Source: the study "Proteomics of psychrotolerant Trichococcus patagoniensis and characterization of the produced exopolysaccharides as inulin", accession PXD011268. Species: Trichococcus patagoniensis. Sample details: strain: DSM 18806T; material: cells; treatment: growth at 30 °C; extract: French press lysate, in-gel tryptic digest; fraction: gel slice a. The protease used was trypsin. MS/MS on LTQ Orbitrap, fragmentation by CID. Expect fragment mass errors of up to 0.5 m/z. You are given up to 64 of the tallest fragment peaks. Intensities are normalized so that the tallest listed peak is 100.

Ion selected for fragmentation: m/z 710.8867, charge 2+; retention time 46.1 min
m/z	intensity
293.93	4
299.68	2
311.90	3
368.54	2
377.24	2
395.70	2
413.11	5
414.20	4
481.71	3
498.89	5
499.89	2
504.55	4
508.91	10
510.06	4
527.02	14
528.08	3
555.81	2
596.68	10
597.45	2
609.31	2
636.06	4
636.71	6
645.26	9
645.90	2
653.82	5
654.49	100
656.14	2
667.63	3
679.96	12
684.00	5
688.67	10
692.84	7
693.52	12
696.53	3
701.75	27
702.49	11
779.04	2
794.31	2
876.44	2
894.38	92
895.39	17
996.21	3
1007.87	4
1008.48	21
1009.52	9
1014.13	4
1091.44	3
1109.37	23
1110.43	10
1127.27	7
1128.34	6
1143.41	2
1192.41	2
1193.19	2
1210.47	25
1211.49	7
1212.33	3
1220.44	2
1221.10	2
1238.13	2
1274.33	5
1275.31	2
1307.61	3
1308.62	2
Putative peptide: IPTTNPTSTTIFK, probability 99%
Modified residues: none | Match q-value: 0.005 | From protein: Aldehyde-alcohol dehydrogenase (C8U37_1337, A0A2T5I843) | Position in protein: 123-135 | Taxon: Trichococcus patagoniensis | Observed mass: 1419.759 Da
Identified fragments:
m/z 609.31: y5
m/z 894.38: y8
m/z 1008.48: y9
m/z 504.55: y9(2+)
m/z 1109.37: y10
m/z 1210.47: y11
m/z 1307.61: y12
m/z 654.49: y12(2+)
m/z 311.90: b3
m/z 413.11: b4
m/z 527.02: b5
m/z 1127.27: b11
m/z 1274.33: b12
m/z 1091.44: y10-H2O
m/z 596.68: y11-H2O(2+)
m/z 645.26: y12-H2O(2+)
m/z 508.91: b5-H2O
m/z 794.31: b8-H2O
m/z 996.21: b10-H2O
m/z 701.75: precursor-H2O(2+)
m/z 528.08: b5 13C
m/z 1009.52: y9 13C
m/z 1128.34: b11 13C
m/z 1211.49: y11 13C
m/z 1275.31: b12 13C
m/z 1308.62: y12 13C